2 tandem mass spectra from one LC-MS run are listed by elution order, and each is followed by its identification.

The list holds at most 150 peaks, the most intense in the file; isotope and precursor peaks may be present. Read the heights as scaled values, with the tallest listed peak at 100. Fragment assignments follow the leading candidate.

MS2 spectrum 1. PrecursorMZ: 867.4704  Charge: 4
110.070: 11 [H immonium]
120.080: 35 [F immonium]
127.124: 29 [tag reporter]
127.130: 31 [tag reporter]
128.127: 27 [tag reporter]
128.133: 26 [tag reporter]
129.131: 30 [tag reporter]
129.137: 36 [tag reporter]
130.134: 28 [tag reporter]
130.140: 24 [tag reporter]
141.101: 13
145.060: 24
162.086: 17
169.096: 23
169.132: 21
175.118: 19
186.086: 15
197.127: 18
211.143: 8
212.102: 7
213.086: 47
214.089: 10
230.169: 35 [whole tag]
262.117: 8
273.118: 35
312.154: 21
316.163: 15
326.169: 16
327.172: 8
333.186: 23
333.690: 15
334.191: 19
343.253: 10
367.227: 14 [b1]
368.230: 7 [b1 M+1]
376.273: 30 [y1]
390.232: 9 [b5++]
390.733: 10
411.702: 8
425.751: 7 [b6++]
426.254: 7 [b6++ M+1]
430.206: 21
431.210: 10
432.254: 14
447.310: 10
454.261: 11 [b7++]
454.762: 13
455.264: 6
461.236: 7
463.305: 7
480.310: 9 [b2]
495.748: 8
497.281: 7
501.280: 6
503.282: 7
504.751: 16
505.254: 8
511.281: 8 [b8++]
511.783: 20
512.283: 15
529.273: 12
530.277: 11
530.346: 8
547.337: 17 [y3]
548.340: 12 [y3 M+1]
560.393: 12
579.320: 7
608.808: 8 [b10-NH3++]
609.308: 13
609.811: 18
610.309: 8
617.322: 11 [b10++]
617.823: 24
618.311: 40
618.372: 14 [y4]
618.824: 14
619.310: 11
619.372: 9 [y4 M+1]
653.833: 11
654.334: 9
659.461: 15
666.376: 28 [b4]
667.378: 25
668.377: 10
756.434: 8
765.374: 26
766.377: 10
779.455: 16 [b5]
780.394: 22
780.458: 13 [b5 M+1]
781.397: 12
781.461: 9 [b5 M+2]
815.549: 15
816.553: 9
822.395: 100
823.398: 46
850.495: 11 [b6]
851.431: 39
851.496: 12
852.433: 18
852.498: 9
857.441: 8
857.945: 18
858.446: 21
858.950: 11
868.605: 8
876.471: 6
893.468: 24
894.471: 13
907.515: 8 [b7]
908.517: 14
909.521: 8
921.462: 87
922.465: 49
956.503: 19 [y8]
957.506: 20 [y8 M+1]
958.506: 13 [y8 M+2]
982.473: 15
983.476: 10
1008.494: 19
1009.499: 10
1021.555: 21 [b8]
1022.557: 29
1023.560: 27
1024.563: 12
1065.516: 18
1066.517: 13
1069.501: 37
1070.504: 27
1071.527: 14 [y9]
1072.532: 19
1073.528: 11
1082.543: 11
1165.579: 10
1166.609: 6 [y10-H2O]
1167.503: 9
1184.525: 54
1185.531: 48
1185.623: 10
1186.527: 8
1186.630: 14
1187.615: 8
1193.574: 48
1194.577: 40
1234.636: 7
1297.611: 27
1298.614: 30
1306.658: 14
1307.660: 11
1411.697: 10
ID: (+229.16)-HIADLAGNPDLVLPVPAFNVIN(+0.98)GGSHAGNK(+229.16), probability 85%
Error: -7.2 ppm

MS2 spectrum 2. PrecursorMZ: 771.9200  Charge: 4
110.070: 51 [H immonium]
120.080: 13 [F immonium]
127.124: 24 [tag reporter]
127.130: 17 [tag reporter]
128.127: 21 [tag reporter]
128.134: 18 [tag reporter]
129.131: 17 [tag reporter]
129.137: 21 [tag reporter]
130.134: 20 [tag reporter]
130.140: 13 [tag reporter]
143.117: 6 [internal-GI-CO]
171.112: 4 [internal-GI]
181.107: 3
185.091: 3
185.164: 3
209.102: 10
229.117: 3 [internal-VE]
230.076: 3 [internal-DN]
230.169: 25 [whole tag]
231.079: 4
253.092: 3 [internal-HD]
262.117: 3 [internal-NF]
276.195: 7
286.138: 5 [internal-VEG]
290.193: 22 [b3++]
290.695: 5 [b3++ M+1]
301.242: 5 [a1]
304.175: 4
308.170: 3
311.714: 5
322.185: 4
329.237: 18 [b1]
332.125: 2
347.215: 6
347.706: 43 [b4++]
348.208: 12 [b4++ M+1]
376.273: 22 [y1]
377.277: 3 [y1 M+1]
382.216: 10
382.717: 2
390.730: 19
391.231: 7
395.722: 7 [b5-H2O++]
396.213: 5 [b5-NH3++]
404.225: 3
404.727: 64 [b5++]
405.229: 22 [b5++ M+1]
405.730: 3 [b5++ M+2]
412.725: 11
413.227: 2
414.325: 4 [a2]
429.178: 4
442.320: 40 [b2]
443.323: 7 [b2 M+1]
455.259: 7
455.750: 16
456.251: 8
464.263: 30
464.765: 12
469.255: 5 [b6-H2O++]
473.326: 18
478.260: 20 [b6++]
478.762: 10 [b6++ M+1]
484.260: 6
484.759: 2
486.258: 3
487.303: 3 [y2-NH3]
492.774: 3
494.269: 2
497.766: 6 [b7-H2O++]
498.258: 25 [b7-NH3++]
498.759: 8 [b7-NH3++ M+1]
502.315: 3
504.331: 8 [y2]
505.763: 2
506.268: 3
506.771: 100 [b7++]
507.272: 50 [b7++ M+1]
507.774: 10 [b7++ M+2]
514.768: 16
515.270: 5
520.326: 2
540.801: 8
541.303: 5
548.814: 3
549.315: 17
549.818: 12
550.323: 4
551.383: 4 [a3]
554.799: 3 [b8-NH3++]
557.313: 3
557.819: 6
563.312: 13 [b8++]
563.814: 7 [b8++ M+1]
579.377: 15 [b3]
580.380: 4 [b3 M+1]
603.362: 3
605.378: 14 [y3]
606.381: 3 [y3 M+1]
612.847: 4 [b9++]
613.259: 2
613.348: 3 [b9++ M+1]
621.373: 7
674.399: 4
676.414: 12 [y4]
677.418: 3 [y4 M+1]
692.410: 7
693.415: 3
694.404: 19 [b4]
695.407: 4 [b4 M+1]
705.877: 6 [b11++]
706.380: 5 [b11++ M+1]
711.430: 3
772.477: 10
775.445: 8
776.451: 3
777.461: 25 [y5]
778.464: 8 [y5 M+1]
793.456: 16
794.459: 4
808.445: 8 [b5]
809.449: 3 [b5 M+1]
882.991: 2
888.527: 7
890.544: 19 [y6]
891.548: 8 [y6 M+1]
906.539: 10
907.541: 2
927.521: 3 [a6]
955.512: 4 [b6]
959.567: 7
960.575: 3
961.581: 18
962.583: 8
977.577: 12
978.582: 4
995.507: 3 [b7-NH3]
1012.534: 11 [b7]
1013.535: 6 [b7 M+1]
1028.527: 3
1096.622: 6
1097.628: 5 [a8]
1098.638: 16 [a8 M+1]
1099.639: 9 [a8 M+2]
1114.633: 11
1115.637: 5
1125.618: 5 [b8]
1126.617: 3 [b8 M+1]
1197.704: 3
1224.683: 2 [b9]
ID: (+229.16)-VIHDNFGIVEGLMTTVHTITATQK(+229.16) via the M+1 peak, probability 90%

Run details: Digestion was done with trypsin. Fragmentation by HCD.